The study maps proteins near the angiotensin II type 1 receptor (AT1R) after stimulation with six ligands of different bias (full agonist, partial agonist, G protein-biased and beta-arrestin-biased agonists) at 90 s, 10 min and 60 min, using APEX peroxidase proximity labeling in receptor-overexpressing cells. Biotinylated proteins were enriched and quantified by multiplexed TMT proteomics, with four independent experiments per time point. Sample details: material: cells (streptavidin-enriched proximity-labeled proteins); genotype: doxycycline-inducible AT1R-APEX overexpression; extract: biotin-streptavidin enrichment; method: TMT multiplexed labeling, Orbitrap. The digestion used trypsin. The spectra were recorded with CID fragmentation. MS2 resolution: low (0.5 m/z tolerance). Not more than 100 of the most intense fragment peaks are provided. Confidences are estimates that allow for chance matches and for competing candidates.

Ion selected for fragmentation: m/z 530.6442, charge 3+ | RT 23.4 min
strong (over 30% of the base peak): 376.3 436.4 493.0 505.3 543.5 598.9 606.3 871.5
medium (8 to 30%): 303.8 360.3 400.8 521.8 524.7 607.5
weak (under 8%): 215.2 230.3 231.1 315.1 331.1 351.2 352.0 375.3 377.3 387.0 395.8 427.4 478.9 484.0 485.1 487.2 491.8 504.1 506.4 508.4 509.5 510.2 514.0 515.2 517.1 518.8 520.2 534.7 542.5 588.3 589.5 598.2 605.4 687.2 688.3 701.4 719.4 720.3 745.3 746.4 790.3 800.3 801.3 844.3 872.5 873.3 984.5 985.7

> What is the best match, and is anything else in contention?
(+229.16)-TPSGDLAITEK(+229.16)
Match confidence: 99%
Not ruled out: n/a

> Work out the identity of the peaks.
| m/z | ion |
|---|---|
| 493.0 | b8 2+ |
| 606.3 | y3 |
| 436.4 | b7 2+ |
| 598.9 | b10-H2O 2+ |
| 543.5 | b9 2+ |
| 376.3 | y1 |
| 505.3 | y2 |
| 871.5 | b7 |
| 524.7 | precursor-H2O 3+ |
| 360.3 | y4 2+ |
| 303.8 | y3 2+ |
| 400.8 | b6 2+ |
| 719.4 | y4 |
| 377.3 | y1 13C |
| 872.5 | b7 13C |
| 506.4 | y2 13C |
| 800.3 | b6 |
| 984.5 | b8 |
| 588.3 | y3-H2O |
| 395.8 | y5 2+ |
| 687.2 | b5 |
| 985.7 | b8 13C |
| 720.3 | y4 13C |
| 801.3 | b6 13C |
| 688.3 | b5 13C |

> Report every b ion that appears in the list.
b5, b6, b7, b8 and b9.

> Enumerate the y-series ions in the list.
y1, y2, y3, y4 and y5.